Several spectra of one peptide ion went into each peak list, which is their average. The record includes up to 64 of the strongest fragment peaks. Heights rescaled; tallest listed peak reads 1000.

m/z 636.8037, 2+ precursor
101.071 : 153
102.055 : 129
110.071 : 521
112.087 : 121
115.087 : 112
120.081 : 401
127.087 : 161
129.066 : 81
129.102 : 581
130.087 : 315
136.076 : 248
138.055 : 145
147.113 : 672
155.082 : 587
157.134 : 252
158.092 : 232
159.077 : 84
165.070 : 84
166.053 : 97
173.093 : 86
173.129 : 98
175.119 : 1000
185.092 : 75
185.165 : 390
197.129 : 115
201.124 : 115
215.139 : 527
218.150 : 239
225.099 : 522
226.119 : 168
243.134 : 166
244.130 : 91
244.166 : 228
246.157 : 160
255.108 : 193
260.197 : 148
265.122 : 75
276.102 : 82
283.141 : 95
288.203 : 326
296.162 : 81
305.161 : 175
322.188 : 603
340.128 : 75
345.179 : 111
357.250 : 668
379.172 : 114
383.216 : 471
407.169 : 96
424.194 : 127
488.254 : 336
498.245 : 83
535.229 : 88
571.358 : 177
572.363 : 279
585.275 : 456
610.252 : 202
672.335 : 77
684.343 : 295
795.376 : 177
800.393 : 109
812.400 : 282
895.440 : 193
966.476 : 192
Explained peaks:
175.119 → y(1)+ +R
246.157 → y(2)+ +A
383.216 → y(3)+ +H
498.245 → y(4)+ +D
585.275 → y(5)+ +S
684.343 → y(6)+ +V
812.400 → y(7)+ +Q
243.134 → b(2)+ +EL
158.092 → y(1)-NH3+
795.376 → y(7)-NH3+
895.440 → y(8)-CH4SO+
966.476 → y(9)-CH4SO+
296.162 → b(3)-H2O+
102.055 → a(1)+
215.139 → a(2)+
340.128 → internal-SDH
101.071 → imm(Q)
110.071 → imm(H)
112.087 → imm(R-NH3)
Candidate: ELAM[Oxidation]QVSDHAR
Confidence in the match: 0.99
Mods: oxidation on M4
Cleavages seen: 8 of 10
Protein match: ATP-dependent RNA helicase SrmB (srmB, P21507)
Protein positions: 87-97
Organism: Escherichia coli
Order not shown by the fragments: E1-L2, A3-M4

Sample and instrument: This sample is of Escherichia coli origin. The experiment used HCD for fragmentation.